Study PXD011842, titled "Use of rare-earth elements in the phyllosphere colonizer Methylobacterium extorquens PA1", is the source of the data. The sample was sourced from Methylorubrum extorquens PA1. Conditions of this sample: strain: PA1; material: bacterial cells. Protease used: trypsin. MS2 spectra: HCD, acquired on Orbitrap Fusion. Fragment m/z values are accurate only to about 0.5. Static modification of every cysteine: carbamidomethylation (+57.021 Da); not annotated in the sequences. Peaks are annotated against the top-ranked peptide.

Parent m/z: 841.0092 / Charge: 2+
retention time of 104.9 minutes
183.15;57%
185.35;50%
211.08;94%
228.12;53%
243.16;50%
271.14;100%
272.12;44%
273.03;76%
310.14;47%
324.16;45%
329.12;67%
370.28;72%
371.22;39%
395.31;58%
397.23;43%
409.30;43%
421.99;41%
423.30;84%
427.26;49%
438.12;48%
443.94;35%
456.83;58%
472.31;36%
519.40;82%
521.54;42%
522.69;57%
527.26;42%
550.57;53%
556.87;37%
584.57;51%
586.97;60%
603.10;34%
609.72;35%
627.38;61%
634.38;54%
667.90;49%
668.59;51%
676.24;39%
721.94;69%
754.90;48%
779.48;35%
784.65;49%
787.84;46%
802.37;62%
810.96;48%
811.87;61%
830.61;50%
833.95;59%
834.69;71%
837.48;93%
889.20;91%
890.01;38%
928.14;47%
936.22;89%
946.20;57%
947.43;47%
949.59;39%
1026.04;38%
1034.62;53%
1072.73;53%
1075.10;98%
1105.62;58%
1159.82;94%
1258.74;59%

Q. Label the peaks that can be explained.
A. 211.08 -> b2 | 1159.82 -> y11 | 423.30 -> b4 | 519.40 -> y5 | 1258.74 -> y12 | 183.15 -> a2 | 1072.73 -> y10 | 784.65 -> y15(2+) | 324.16 -> b3

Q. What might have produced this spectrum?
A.
  LPLVVSPLPFVPAGFK - 99%

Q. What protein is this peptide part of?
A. aminomethyltransferase (gcvT, A0A2N9AXB7), residues 375 to 390.

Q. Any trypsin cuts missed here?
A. Count: 0.